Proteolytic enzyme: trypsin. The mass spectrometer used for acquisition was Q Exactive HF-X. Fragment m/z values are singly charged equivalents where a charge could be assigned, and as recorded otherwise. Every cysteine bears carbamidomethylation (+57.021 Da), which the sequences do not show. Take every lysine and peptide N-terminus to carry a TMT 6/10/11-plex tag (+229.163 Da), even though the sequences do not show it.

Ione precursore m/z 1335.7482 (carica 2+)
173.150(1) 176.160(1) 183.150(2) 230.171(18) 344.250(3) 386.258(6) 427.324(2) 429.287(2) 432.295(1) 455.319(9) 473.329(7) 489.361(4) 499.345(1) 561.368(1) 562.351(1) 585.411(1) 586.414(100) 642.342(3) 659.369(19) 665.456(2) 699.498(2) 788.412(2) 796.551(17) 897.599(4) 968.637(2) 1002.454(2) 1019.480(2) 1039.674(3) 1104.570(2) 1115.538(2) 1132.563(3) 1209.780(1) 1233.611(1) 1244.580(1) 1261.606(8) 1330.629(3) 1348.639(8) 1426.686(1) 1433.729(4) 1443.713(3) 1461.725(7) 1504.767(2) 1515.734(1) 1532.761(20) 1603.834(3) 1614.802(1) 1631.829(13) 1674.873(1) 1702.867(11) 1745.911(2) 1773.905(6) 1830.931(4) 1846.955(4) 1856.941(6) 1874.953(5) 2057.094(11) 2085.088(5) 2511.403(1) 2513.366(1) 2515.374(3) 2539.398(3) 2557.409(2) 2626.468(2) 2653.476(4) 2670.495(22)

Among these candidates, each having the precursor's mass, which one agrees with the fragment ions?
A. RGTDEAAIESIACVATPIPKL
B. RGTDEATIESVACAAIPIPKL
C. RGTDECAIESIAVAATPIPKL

Choice C, RGTDECAIESIAVAATPIPKL.

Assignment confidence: secure, 99%
Peak annotations: 586.414 y_3; 2670.495 parent; 1532.761 b_12; 659.369 b_4; 230.171 tag ion; 796.551 y_5; 1631.829 b_13; 1702.867 b_14; 2057.094 a_18; 455.319 internal-PK; 1348.639 b_10; 1261.606 b_9; 1461.725 b_11; 1773.905 b_15; 1856.941 b_16-18; 1874.953 b_16; 2085.088 b_18; 897.599 y_6; 1846.955 a_16; 1433.729 a_11; 489.361 y_2; 1603.834 a_13; 1443.713 b_11-18; 642.342 b_4-17; 2539.398 b_20; 1039.674 y_8; 1330.629 b_10-18; 1132.563 b_8; 788.412 b_5; 1745.911 a_15; 968.637 y_7; 665.456 internal-PIPK; 1115.538 b_8-17; 1002.454 b_7-17; 699.498 y_4; 1104.570 a_8; 1019.480 b_7; 1504.767 a_12; 427.324 internal-PK-28; 1244.580 b_9-17; 1515.734 b_12-17; 1233.611 a_9; 2511.403 a_20; 1674.873 a_14; 1614.802 b_13-17; 1209.780 y_10